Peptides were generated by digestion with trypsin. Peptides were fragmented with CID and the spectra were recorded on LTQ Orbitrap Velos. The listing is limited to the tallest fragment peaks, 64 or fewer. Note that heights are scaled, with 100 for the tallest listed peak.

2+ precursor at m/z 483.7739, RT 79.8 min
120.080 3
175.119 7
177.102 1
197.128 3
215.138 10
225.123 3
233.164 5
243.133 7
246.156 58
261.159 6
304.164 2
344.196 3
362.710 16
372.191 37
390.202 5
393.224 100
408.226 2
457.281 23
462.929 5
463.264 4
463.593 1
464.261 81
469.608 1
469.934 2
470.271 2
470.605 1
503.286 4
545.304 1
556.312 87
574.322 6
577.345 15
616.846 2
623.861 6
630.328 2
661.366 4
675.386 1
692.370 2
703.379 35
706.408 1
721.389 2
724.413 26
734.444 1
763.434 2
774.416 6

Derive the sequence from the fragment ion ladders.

In neutral form, the 2+ precursor at m/z 483.7739 has a mass of 965.533 Da.

Start at 19.018 (water plus a proton) and follow the y series from the C-terminus:
y1 175.119: +156.101 = R
y2 246.156: +71.037 = A
y3 393.224: +147.068 = F
y4 464.261: +71.037 = A
y5 577.345: +113.084 = L/I
y6 724.413: +147.068 = F
From the last y ion up to MH+: 242.13 = a gap that fits E + L/I, or K + N (order open)

b series, read from the N-terminus, starting from a proton (1.007):
b2 243.133: +242.126 = a gap that fits E + L/I, or K + N (order open)
b3 390.202: +147.069 = F
b4 503.286: +113.084 = L/I
b5 574.322: +71.036 = A
b6 721.389: +147.067 = F
Subtract the last b ion from the whole peptide (MH+, less water): 227.14 = a gap that fits A + R, or L/I + N, or Q + V (order open)

Result: [242.126]FLAFAR, incomplete where a mass is shown. L stands for leucine or isoleucine, which have the same mass.

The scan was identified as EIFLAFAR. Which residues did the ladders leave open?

242.126: EI, 242.127 by calculation
Calculated mass 965.533 Da; observed 965.533 Da.

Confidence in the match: 99%
Fragment assignments:
175.119  y1
246.156  y2
393.224  y3
464.261  y4
577.345  y5
724.413  y6
362.710  y6++
243.133  b2
390.202  b3
503.286  b4
574.322  b5
721.389  b6
225.123  b2-H2O
372.191  b3-H2O
556.312  b5-H2O
703.379  b6-H2O
774.416  b7-H2O
215.138  a2
233.164  internal-IF-CO
261.159  internal-IF
120.080  imm(F)